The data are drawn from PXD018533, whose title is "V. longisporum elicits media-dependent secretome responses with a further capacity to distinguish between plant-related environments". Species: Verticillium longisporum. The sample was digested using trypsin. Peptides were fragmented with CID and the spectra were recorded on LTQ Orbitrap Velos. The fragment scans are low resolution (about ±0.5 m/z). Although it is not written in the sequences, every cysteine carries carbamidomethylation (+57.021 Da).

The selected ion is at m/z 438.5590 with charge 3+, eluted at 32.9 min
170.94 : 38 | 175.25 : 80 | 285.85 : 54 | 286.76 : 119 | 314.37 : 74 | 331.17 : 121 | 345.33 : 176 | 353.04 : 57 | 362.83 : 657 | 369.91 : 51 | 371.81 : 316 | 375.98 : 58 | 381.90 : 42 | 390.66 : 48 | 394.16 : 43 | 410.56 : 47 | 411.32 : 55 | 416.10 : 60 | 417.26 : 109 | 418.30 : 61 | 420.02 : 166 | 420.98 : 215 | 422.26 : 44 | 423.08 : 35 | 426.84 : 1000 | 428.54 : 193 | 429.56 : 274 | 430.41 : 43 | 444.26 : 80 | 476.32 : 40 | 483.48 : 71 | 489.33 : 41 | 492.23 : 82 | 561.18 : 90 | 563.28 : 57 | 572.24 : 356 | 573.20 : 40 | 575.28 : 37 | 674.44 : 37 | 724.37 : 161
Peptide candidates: {"GLCLQDGPQGIR": "99%"}
Mods: only the fixed ones; Elemental formula: C54H92N18O18S; Theoretical neutral mass: 1312.6558 Da; Cleavages seen: 7 of 11; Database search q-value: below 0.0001; Neutral mass: 1312.655 Da; Order taken from the database: G1-C3, G7-P8, G10-I11
Ions assigned:
175.25: y1
286.76: b5++
314.37: y6++
331.17: b3
345.33: y3
362.83: y7-H2O++
371.81: y7++
420.98: b8++
426.84: y8-H2O++
444.26: b4
492.23: y9++
572.24: b5 or y10++
724.37: y7-H2O